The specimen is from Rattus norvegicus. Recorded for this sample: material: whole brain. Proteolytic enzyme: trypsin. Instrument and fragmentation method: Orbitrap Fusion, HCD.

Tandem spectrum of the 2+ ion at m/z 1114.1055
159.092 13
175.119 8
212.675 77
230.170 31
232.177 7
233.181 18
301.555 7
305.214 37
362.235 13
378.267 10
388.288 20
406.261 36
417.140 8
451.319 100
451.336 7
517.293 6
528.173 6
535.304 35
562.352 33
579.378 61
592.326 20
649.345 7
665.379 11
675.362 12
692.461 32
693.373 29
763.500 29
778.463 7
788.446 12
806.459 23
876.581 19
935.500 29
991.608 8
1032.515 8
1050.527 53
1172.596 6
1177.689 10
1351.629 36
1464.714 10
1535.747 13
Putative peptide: (tmtpro)-TEGTLEDWDLAIQK(tmtpro) (prob. 99%)
Mods: a TMTpro tag on the N-terminus and a TMTpro tag on K14
Formula: C87[13C]14H161N19[15N]4O32
Monoisotopic mass: 2226.2029 Da
Bond coverage: 13 of 13
Protein's organism: Rattus norvegicus
Precursor neutral mass: 2226.196 Da
Order taken from the database: none
Interpreted peaks: 159.092 imm(W); 305.214 cleaved tag; 378.267 a1; 406.261 b1; 417.140 int. DWD; 451.319 y1; 517.293 b2-H2O; 535.304 b2; 562.352 y2-NH3; 579.378 y2; 592.326 b3; 665.379 a4; 675.362 b4-H2O; 692.461 y3; 693.373 b4; 763.500 y4; 778.463 a5; 788.446 b5-H2O; 806.459 b5; 876.581 y5; 935.500 b6; 991.608 y6; 1032.515 b7-H2O; 1050.527 b7; 1177.689 y7; 1351.629 b9; 1464.714 b10; 1535.747 b11